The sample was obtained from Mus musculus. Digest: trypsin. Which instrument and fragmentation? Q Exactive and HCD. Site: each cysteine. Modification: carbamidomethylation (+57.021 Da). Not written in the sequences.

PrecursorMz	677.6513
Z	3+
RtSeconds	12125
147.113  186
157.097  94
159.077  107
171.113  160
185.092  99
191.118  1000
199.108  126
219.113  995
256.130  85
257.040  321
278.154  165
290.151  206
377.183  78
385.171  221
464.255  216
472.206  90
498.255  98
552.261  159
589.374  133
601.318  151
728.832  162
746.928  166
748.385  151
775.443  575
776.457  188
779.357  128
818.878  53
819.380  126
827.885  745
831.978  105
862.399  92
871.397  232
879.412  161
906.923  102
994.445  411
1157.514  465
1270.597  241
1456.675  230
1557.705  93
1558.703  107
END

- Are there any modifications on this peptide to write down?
  Yes, deamidation on Q8.

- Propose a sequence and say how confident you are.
  * FAASPTGQ(+0.98)LYDMFHSVMK [95%]

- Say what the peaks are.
  - y1, 147.113
- y2, 278.154
- y4, 464.255
- y5, 601.318
- y6, 748.385
- y7, 879.412
- y8, 994.445
- y9, 1157.514
- y10, 1270.597
- y12, 1456.675
- y12^2, 728.832
- y13, 1557.705
- y13^2, 779.357
- y14^2, 827.885
- y15^2, 871.397
- y16^2, 906.923
- b2, 219.113
- b3, 290.151
- b4, 377.183
- y7-NH3, 862.399
- y14-H2O^2, 818.878
- y14-NH3^2, 819.380
- a2, 191.118
- int. SP-CO, 157.097
- int. AS, 159.077
- int. PT-CO, 171.113
- int. SP, 185.092
- int. PT, 199.108
- int. ASP, 256.130
- int. PTGQ(+0.98), 385.171
- int. PTGQ(+0.98)L, 498.255
- y13+i, 1558.703

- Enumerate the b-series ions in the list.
  b2, b3 and b4.

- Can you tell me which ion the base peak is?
  The identity of the m/z 191.118 peak is a2: the first 2 residues (FA), charge 1+, minus CO.

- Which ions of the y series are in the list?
  y1, y2, y4, y5, y6, y7, y8, y9, y10, y12, y13, y14, y15 and y16.